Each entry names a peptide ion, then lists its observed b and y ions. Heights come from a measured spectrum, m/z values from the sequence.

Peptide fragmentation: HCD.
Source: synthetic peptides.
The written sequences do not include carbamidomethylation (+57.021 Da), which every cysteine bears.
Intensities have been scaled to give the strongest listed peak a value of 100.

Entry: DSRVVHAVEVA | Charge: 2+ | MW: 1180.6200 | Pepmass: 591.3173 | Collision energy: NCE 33
mass 189.123 | y 6 | label y2
mass 318.166 | y 1 | label y3
mass 347.685 | y 48 | label b6²⁺
mass 359.167 | y 1 | label b3
mass 383.204 | y 74 | label b7²⁺
mass 432.738 | y 38 | label b8²⁺
mass 458.236 | y 1 | label b4
mass 497.259 | y 100 | label b9²⁺
mass 533.804 | y 1 | label y10²⁺
mass 546.793 | y 10 | label b10²⁺
mass 557.304 | y 7 | label b5
mass 694.363 | y 8 | label b6
mass 765.400 | y 8 | label b7
mass 864.469 | y 5 | label b8
mass 993.511 | y 5 | label b9
//

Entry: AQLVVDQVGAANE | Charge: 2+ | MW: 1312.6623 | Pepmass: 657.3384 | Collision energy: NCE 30
mass 148.060 | y 39 | label y1
mass 200.103 | y 97 | label b2
mass 262.103 | y 72 | label y2
mass 313.187 | y 100 | label b3
mass 333.140 | y 17 | label y3
mass 404.178 | y 8 | label y4
mass 412.255 | y 57 | label b4
mass 461.199 | y 16 | label y5
mass 511.324 | y 20 | label b5
mass 560.267 | y 14 | label y6
mass 626.351 | y 7 | label b6
mass 688.326 | y 5 | label y7
mass 754.409 | y 27 | label b7
mass 803.353 | y 4 | label y8
mass 853.478 | y 21 | label b8
mass 902.421 | y 4 | label y9
mass 910.499 | y 10 | label b9
mass 981.536 | y 10 | label b10
mass 1052.573 | y 5 | label b11
//

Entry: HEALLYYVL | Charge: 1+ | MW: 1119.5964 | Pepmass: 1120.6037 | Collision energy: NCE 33
mass 267.109 | y 72 | label b2
mass 338.146 | y 83 | label b3
mass 451.230 | y 100 | label b4
mass 564.314 | y 67 | label b5
mass 727.377 | y 56 | label b6
mass 890.441 | y 27 | label b7
mass 989.509 | y 6 | label b8
//

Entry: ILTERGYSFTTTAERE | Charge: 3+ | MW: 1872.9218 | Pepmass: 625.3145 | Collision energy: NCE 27
mass 148.060 | y 5 | label y1
mass 227.175 | y 16 | label b2
mass 303.148 | y 4 | label y5²⁺
mass 304.162 | y 3 | label y2
mass 353.672 | y 4 | label y6²⁺
mass 404.196 | y 2 | label y7²⁺
mass 433.204 | y 9 | label y3
mass 460.745 | y 2 | label b8²⁺
mass 477.730 | y 2 | label y8²⁺
mass 504.241 | y 24 | label y4
mass 534.280 | y 2 | label b9²⁺
mass 584.803 | y 6 | label b10²⁺
mass 605.289 | y 36 | label y5
mass 706.337 | y 40 | label y6
mass 709.339 | y 3 | label y12²⁺
mass 773.860 | y 4 | label y13²⁺
mass 807.384 | y 27 | label y7
mass 824.384 | y 100 | label y14²⁺
mass 833.452 | y 5 | label b7
mass 880.926 | y 27 | label y15²⁺
mass 920.484 | y 12 | label b8
mass 954.453 | y 5 | label y8
mass 1041.485 | y 2 | label y9
mass 1067.552 | y 14 | label b9
mass 1168.600 | y 4 | label b10
mass 1269.647 | y 1 | label b11
//

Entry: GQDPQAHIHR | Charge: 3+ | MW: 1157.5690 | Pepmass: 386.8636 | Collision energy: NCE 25
mass 175.119 | y 8 | label y1
mass 186.087 | y 19 | label b2
mass 281.664 | y 2 | label y4²⁺
mass 301.114 | y 4 | label b3
mass 312.178 | y 8 | label y2
mass 317.183 | y 3 | label y5²⁺
mass 381.212 | y 4 | label y6²⁺
mass 425.262 | y 8 | label y3
mass 429.738 | y 100 | label y7²⁺
mass 487.252 | y 48 | label y8²⁺
mass 562.321 | y 11 | label y4
mass 633.358 | y 16 | label y5
mass 761.417 | y 4 | label y6
//

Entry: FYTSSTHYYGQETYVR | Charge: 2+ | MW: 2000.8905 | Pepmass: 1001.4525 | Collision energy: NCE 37
mass 175.119 | y 27 | label y1
mass 274.187 | y 3 | label y2
mass 311.139 | y 27 | label b2
mass 412.187 | y 6 | label b3
mass 538.298 | y 29 | label y4
mass 658.307 | y 7 | label y10²⁺
mass 667.341 | y 6 | label y5
mass 824.357 | y 5 | label b7
mass 852.421 | y 57 | label y7
mass 1015.484 | y 83 | label y8
mass 1178.548 | y 100 | label y9
mass 1315.607 | y 37 | label y10
mass 1416.654 | y 16 | label y11
mass 1503.686 | y 12 | label y12
mass 1590.718 | y 6 | label y13
mass 1691.766 | y 14 | label y14
//

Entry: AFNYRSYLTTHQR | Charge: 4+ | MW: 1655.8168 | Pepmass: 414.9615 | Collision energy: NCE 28
mass 175.119 | y 8 | label y1
mass 219.113 | y 11 | label b2
mass 220.622 | y 16 | label y3²⁺
mass 271.146 | y 13 | label y4²⁺
mass 303.178 | y 16 | label y2
mass 321.670 | y 13 | label y5²⁺
mass 378.212 | y 5 | label y6²⁺
mass 387.876 | y 2 | label y9³⁺
mass 440.236 | y 36 | label y3
mass 442.230 | y 16 | label y10³⁺
mass 459.743 | y 2 | label y7²⁺
mass 480.244 | y 100 | label y11³⁺
mass 503.259 | y 4 | label y8²⁺
mass 529.267 | y 57 | label y12³⁺
mass 541.284 | y 42 | label y4
mass 581.310 | y 5 | label y9²⁺
mass 642.332 | y 46 | label y5
mass 662.841 | y 15 | label y10²⁺
mass 719.863 | y 15 | label y11²⁺
mass 755.416 | y 7 | label y6
//

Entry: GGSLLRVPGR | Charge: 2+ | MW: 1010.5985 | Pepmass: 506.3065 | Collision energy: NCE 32
mass 115.050 | y 7 | label b2
mass 175.119 | y 97 | label y1
mass 202.082 | y 44 | label b3
mass 232.140 | y 7 | label y2
mass 292.679 | y 8 | label b6²⁺
mass 315.166 | y 41 | label b4
mass 329.193 | y 100 | label y3
mass 405.769 | y 11 | label y7²⁺
mass 428.262 | y 97 | label y4
mass 449.285 | y 13 | label y8²⁺
mass 477.796 | y 10 | label y9²⁺
mass 584.352 | y 67 | label b6
mass 683.420 | y 64 | label b7
mass 697.447 | y 5 | label y6
mass 837.494 | y 90 | label b9
//

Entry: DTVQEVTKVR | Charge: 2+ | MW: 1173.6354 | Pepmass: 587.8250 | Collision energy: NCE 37
mass 175.119 | y 55 | label y1
mass 217.082 | y 34 | label b2
mass 274.187 | y 9 | label y2
mass 316.150 | y 4 | label b3
mass 402.282 | y 9 | label y3
mass 430.253 | y 3 | label y7²⁺
mass 479.788 | y 5 | label y8²⁺
mass 503.330 | y 31 | label y4
mass 530.311 | y 5 | label y9²⁺
mass 602.398 | y 43 | label y5
mass 731.441 | y 74 | label y6
mass 859.500 | y 100 | label y7
mass 958.568 | y 20 | label y8
//